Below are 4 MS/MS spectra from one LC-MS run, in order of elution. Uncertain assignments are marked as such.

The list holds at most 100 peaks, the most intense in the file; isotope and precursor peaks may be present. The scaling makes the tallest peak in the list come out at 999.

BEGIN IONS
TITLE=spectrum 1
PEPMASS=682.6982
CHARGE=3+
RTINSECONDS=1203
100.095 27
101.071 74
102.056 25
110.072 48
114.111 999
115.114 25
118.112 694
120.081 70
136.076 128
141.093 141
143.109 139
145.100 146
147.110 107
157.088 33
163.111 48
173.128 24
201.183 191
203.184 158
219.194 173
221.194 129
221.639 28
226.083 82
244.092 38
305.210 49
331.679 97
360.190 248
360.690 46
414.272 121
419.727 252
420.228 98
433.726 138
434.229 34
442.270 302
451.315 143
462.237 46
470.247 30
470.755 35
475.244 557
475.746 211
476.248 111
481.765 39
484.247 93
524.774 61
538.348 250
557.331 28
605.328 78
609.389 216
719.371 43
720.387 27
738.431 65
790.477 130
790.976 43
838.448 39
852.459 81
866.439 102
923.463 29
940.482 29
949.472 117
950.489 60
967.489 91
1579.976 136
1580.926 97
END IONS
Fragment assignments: 451.315 -> y1 +K(+304.21), 538.348 -> y2 +S, 609.389 -> y3 +A, 738.431 -> y4 +E, 852.459 -> y5 +N, 442.270 -> b1 +(+304.21)-H, 221.639 -> b1 2+, 605.328 -> b2 +Y, 331.679 -> b3 2+ +G, 719.371 -> b4 +G, 360.190 -> b4 2+, 866.439 -> b5 +F, 433.726 -> b5 2+, 967.489 -> b6 +T, 484.247 -> b6 2+, 481.765 -> y6-H2O 2+, 949.472 -> b6-H2O, 475.244 -> b6-H2O 2+, 524.774 -> b7-H2O 2+, 414.272 -> a1, 838.448 -> a5, 226.083 -> int. NE-H2O, 244.092 -> int. NE, 476.248 -> int. FTVQ, 101.071 -> Imm-Q, 102.056 -> Imm-E, 110.072 -> Imm-H, 136.076 -> Imm-Y, 305.210 -> cleaved tag, 114.111 -> reporter, 115.114 -> reporter, 118.112 -> reporter, 360.690 -> b4 2+ 13C, 434.229 -> b5 2+ 13C, 475.746 -> b6-H2O 2+ 13C
Call: (+304.21)-HYGGFTVQNEASK(+304.21)
Chance of being right: 99%
Calculated monoisotopic mass: 2045.0792 Da
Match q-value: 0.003

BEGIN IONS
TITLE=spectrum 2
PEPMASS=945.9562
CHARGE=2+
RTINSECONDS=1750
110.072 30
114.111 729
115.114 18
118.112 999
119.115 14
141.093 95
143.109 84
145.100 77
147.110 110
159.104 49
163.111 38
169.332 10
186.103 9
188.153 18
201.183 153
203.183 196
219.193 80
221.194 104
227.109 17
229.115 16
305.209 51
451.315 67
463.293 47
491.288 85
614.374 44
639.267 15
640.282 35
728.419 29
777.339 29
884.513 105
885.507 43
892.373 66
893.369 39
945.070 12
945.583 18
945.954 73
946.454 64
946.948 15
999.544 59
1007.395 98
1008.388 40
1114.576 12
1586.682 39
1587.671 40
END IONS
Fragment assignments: 451.315 -> y1 +K[+304.2054], 614.374 -> y2 +Y, 728.419 -> y3 +N, 884.513 -> y5 +GV, 999.544 -> y6 +N[+0.9840], 1114.576 -> y7 +D, 491.288 -> b1 +[+304.2054]-W, 640.282 -> b2 +C[+45.9877], 777.339 -> b3 +H, 892.373 -> b4 +D, 1007.395 -> b5 +N[+0.9840], 639.267 -> b8 2+ +GVN, 463.293 -> a1, 945.954 -> p 2+, 110.072 -> Imm-H, 305.209 -> cleaved tag, 114.111 -> reporter, 115.114 -> reporter, 118.112 -> reporter, 119.115 -> reporter, 893.369 -> b4 13C, 946.454 -> p 2+ 13C, 946.948 -> p 2+ 13C2
Call: [+304.2054]-WC[+45.9877]HDN[+0.9840]GVNYK[+304.2054]
Chance of being right: 90%

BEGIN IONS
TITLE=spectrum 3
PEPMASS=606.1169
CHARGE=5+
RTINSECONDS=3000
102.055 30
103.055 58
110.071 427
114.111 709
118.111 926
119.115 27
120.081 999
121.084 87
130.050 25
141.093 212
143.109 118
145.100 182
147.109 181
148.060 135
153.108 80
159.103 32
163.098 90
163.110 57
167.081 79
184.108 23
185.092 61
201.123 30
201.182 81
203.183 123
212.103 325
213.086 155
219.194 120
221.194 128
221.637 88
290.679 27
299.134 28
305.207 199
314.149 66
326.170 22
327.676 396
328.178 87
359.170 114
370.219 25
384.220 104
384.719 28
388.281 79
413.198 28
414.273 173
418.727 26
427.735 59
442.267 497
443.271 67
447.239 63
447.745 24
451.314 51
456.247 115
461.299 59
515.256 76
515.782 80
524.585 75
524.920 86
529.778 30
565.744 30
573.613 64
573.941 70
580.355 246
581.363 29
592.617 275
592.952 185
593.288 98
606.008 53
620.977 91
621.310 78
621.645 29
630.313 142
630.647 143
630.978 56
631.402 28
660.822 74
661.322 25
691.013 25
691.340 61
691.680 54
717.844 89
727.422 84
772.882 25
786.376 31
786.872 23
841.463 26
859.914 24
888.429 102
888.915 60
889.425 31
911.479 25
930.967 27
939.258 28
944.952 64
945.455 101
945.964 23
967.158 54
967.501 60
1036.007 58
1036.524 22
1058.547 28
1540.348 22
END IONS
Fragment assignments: 148.060 -> y1 +E, 580.355 -> y2 +K(+304.21), 290.679 -> y2 2+, 727.422 -> y3 +F, 841.463 -> y4 +N, 442.267 -> b1 +(+304.21)-H, 221.637 -> b1 2+, 327.676 -> b3 2+ +PD, 384.220 -> b4 2+ +L, 427.735 -> b5 2+ +S, 911.479 -> b6 +G, 456.247 -> b6 2+, 1058.547 -> b7 +F, 529.778 -> b7 2+, 660.822 -> b9 2+ +FD, 717.844 -> b10 2+ +N, 786.376 -> b11 2+ +H, 524.585 -> b11 3+, 859.914 -> b12 2+ +F, 573.613 -> b12 3+, 888.429 -> b13 2+ +G, 592.617 -> b13 3+, 944.952 -> b14 2+ +L, 630.313 -> b14 3+, 130.050 -> y1-H2O, 418.727 -> b5-H2O 2+, 447.239 -> b6-H2O 2+, 1036.007 -> b16-H2O 2+, 414.273 -> a1, 167.081 -> int. SP-H2O, 184.108 -> int. PN-CO, 185.092 -> int. SP, 201.123 -> int. LS, 212.103 -> int. PN, 213.086 -> int. PD, 299.134 -> int. SPN, 326.170 -> int. PDL, 359.170 -> int. PNF, 413.198 -> int. PDLS, 102.055 -> Imm-E, 110.071 -> Imm-H, 305.207 -> cleaved tag, 114.111 -> reporter, 118.111 -> reporter, 119.115 -> reporter, 328.178 -> b3 2+ 13C, 384.719 -> b4 2+ 13C, 443.271 -> b1 13C, 447.745 -> b6-H2O 2+ 13C, 524.920 -> b11 3+ 13C, 581.363 -> y2 13C, 592.952 -> b13 3+ 13C, 593.288 -> b13 3+ 13C2, 630.647 -> b14 3+ 13C, 630.978 -> b14 3+ 13C2, 661.322 -> b9 2+ 13C, 786.872 -> b11 2+ 13C, 945.455 -> b14 2+ 13C, 945.964 -> b14 2+ 13C2
Call: (+304.21)-HPDLSGFFDNHFGLISPNFK(+304.21)E
Chance of being right: 99%
Calculated monoisotopic mass: 3025.5548 Da
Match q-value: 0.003

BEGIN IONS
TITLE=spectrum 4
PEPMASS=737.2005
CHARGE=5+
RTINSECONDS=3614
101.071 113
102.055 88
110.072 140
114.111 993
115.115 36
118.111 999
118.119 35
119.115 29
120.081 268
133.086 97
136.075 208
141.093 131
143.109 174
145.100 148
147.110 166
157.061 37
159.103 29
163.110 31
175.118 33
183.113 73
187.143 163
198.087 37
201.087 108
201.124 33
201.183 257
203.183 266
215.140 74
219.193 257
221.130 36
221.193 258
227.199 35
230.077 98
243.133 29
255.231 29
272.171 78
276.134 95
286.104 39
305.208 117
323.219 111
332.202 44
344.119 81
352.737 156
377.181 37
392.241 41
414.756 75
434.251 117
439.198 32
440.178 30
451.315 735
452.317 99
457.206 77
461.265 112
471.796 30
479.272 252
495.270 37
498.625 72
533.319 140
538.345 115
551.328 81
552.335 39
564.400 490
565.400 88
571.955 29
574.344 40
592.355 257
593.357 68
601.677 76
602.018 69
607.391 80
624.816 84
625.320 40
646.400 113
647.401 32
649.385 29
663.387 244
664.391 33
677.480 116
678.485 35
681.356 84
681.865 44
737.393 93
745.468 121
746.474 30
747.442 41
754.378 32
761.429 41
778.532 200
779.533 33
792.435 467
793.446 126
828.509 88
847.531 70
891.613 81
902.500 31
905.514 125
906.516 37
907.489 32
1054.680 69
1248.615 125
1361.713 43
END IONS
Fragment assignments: 451.315 -> y1 +K(+304.21), 564.400 -> y2 +L, 677.480 -> y3 +L, 778.532 -> y4 +T, 891.613 -> y5 +L, 1054.680 -> y6 +Y, 392.241 -> b1 +(+304.21)-S, 479.272 -> b2 +S, 592.355 -> b3 +I, 663.387 -> b4 +A, 792.435 -> b5 +E, 905.514 -> b6 +L, 1248.615 -> b9 +NNN(+0.98), 1361.713 -> b10 +I, 461.265 -> b2-H2O, 574.344 -> b3-H2O, 344.119 -> int. NNN(+0.98), 377.181 -> int. TFQ, 101.071 -> Imm-Q, 102.055 -> Imm-E, 136.075 -> Imm-Y, 305.208 -> cleaved tag, 114.111 -> reporter, 115.115 -> reporter, 118.111 -> reporter, 118.119 -> reporter, 119.115 -> reporter, 452.317 -> y1 13C, 565.400 -> y2 13C, 593.357 -> b3 13C, 664.391 -> b4 13C, 678.485 -> y3 13C, 779.533 -> y4 13C, 793.446 -> b5 13C, 906.516 -> b6 13C
Call: (+304.21)-SSIAELNNN(+0.98)IQSVSDTSSVTFQYLTLLK(+304.21)
Chance of being right: 35%
Competing matches: (+304.21)-SSIAELNN(+0.98)NIQSVSDTSSVTFQYLTLLK(+304.21) (prob. 35%); (+304.21)-SSIAELN(+0.98)NNIQSVSDTSSVTFQYLTLLK(+304.21) (prob. 20%)

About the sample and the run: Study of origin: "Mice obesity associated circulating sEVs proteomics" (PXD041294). The study asks how obesity changes the protein cargo of circulating small extracellular vesicles (sEVs) and how this affects breast cancer. Plasma sEVs from C57BL/6 mice fed a high fat diet or a matched control diet (4 female and 4 male each) were profiled by iTRAQ 8-plex quantitative proteomics, with all groups pooled into one labelled mixture. Protease used: trypsin. The instrument was Q Exactive.